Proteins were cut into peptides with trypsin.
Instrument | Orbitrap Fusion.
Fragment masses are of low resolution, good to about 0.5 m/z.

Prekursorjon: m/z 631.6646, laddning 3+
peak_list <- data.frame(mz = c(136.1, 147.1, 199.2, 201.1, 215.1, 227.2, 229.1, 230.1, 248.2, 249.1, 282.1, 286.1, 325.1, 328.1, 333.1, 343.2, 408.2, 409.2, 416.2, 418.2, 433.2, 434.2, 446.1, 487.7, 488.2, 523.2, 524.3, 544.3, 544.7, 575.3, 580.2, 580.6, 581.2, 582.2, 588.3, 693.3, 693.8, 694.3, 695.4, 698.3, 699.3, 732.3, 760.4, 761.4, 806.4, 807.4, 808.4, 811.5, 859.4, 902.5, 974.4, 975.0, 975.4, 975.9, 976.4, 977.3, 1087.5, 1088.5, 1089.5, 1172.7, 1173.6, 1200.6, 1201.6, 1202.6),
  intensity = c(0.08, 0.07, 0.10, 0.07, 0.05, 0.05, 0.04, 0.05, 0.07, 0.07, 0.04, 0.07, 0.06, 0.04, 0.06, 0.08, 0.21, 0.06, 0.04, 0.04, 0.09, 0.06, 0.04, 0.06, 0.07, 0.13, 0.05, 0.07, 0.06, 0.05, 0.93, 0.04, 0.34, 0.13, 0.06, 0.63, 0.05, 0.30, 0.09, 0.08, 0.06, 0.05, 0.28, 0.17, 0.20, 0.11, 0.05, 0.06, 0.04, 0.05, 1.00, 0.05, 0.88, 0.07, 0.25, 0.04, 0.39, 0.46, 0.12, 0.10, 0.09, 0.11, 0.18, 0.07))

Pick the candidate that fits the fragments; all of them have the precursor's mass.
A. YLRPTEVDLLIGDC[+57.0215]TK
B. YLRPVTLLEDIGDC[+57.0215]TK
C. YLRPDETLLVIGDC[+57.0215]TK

Answer: A
The matched b and y ions number 15 for A, 10 for B and 8 for C.

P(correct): 99%
Assigned peaks:
m/z 147.1: y1 +K
m/z 248.2: y2 +T
m/z 408.2: y3 +C[+57.0215]
m/z 523.2: y4 +D
m/z 580.2: y5 +G
m/z 693.3: y6 +I
m/z 806.4: y7 +L
m/z 433.2: b3 +YLR
m/z 760.4: b6 +PTE
m/z 859.4: b7 +V
m/z 974.4: b8 +D
m/z 487.7: b8^2
m/z 1087.5: b9 +L
m/z 544.3: b9^2
m/z 1200.6: b10 +L
m/z 230.1: y2-H2O
m/z 416.2: b3-NH3
m/z 732.3: a6
m/z 1172.7: a10
m/z 136.1: Y immonium
m/z 409.2: y3 isotope
m/z 524.3: y4 isotope
m/z 761.4: b6 isotope
m/z 807.4: y7 isotope